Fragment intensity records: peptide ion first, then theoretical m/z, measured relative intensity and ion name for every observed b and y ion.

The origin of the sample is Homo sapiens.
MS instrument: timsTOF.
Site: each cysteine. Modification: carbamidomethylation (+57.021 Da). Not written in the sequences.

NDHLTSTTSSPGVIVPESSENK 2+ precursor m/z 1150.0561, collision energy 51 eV
261.156 918 y2
390.198 777 y3
480.220 525 b4
564.262 999 y5
581.268 407 b5
668.300 533 b6
790.358 829 y7
870.395 466 b8
889.426 474 y8
957.427 762 b9
1141.512 688 b11
1255.653 474 y12
1509.754 303 b15

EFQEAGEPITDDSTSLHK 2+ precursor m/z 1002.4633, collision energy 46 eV
284.172 438 y2
484.288 423 y4
534.219 744 b4
605.257 503 b5
662.278 554 b6
672.367 87 y6
787.394 321 y7
791.321 175 b7
902.421 787 y8
1001.457 416 b9
1003.469 999 y9
1116.553 306 y10
1213.606 190 y11
1217.532 591 b11
1342.649 445 y12
1399.670 306 y13

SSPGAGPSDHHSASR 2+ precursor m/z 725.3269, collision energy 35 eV
400.183 579 b5
420.220 481 y4
457.204 353 b6
554.257 586 b7
557.279 473 y5
694.338 376 y6
896.397 999 y8
993.450 353 y9
1030.434 360 b11
1050.471 488 y10
1121.508 338 y11
1178.530 263 y12

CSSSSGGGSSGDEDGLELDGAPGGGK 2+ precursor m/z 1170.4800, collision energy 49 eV
318.177 527 y4
415.230 619 y5
486.267 364 y6
543.289 225 y7
566.188 999 b6
658.315 713 y8
771.400 372 y9
900.442 209 y10
1070.548 287 y12
1155.385 627 b13
1185.575 77 y13
1270.412 209 b14
1682.645 364 b18

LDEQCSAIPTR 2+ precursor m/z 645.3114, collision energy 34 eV
229.118 369 b2
358.161 265 b3
373.219 999 y3
486.219 293 b4
486.303 205 y4
557.341 337 y5
644.373 461 y6
646.250 273 b5
733.282 253 b6
804.319 301 b7
804.403 594 y7
917.403 449 b8
932.462 241 y8
1061.504 233 y9
1176.531 297 y10

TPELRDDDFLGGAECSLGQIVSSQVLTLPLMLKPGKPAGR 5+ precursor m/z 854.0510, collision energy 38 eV
400.230 366 y4
471.712 493 b8++
545.246 513 b9++
632.882 519 y12++
682.399 313 y7
689.424 526 y13++
712.362 300 b6
739.947 340 y14++
758.849 400 b14++
796.489 493 y15++
846.024 460 y16++
882.381 313 b16++
910.053 480 y17++
997.085 413 y19++
1046.619 999 y20++
1202.569 393 b10

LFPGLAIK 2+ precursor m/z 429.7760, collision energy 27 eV
261.160 335 b2
331.234 311 y3
444.318 320 y4
501.340 640 y5
598.392 999 y6
599.355 330 b6
745.461 258 y7